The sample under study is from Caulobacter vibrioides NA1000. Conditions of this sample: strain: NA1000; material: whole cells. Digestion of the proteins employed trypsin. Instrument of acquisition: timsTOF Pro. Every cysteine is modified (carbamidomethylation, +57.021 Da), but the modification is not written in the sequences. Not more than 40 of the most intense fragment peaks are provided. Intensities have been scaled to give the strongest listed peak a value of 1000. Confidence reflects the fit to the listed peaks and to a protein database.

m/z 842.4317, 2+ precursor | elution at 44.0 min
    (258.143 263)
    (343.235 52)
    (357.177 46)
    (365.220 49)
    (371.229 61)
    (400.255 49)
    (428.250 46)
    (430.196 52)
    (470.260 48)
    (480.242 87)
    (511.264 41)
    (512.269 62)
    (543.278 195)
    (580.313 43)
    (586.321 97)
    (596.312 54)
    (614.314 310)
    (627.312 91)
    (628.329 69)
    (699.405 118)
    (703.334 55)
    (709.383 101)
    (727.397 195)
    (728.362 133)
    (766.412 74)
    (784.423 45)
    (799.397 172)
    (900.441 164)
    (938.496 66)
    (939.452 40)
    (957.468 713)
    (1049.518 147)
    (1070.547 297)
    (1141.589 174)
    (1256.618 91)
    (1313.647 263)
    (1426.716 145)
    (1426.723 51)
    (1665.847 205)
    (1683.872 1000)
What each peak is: 365.220 y3+ +AFK; 480.242 y4+ +D; 627.312 y5+ +F; 728.362 y6+ +T; 799.397 y7+ +A; 900.441 y8+ +T; 957.468 y9+ +G; 1070.547 y10+ +L; 1141.589 y11+ +A; 1256.618 y12+ +D; 1313.647 y13+ +G; 1426.723 y14+ +L; 258.143 b3+ +TGV; 371.229 b4+ +L; 428.250 b5+ +G; 543.278 b6+ +D; 614.314 b7+ +A; 727.397 b8+ +L; 784.423 b9+ +G; 939.452 y9-H2O+; 709.383 b8-H2O+; 766.412 b9-H2O+; 938.496 b11-H2O+; 343.235 a4+; 400.255 a5+; 586.321 a7+; 699.405 a8+; 357.177 int(LGDA)
ID: TGVLGDALGTATFDAFK - 0.99
Theoretical neutral mass: 1682.8516 Da; Precursor mass error: -1.6 ppm; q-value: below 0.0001; Protein: Flagellar hook-associated protein FlgL (flgL, A0A0H3C873); Precursor neutral mass: 1682.849 Da; Order taken from the database: T1-V3, A15-K17